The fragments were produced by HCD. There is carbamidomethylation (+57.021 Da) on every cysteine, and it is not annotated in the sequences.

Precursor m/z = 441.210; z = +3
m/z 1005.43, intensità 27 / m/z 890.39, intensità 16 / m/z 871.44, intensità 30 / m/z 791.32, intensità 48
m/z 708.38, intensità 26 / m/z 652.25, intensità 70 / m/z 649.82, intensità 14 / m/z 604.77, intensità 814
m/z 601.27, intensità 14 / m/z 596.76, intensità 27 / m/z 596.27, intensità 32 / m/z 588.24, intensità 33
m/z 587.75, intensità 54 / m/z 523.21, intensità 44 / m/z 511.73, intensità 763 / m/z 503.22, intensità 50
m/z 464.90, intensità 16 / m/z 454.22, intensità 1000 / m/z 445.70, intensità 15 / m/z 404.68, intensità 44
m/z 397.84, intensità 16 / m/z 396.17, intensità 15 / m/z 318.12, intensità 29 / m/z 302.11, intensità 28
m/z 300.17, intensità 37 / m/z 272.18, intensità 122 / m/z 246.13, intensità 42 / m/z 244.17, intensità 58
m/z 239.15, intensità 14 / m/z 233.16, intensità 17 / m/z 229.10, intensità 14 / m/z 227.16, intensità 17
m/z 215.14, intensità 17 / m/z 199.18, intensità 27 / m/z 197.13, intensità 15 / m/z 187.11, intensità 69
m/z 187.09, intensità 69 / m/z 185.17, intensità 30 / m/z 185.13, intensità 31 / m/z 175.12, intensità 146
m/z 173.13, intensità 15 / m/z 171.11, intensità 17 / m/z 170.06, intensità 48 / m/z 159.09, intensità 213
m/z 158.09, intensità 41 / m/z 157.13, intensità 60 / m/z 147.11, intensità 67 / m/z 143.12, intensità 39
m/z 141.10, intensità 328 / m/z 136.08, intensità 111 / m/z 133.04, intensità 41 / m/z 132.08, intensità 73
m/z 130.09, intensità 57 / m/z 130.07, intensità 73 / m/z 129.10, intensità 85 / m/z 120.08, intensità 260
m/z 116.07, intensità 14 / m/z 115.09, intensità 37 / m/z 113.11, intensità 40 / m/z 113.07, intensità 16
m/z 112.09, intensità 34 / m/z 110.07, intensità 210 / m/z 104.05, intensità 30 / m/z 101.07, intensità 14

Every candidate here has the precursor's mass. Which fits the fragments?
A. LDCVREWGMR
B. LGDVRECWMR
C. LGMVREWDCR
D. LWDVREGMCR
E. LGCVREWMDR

Answer: D
Tally of matched b and y ions: 2 for A, 3 for B, 3 for C, 8 for D and 3 for E.

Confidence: confident, 99%
Fragment annotation: 175.12 = y1, 523.21 = y4, 652.25 = y5, 404.68 = y6++, 454.22 = y7++, 511.73 = y8++, 604.77 = y9++, 300.17 = b2, 158.09 = y1-NH3, 318.12 = y2-NH3, 791.32 = y6-NH3, 396.17 = y6-NH3++, 890.39 = y7-NH3, 445.70 = y7-NH3++, 1005.43 = y8-NH3, 503.22 = y8-NH3++, 272.18 = a2, 302.11 = int WD, 104.05 = imm(M), 112.09 = imm(R-NH3), 133.04 = imm(C(cam)), 159.09 = imm(W)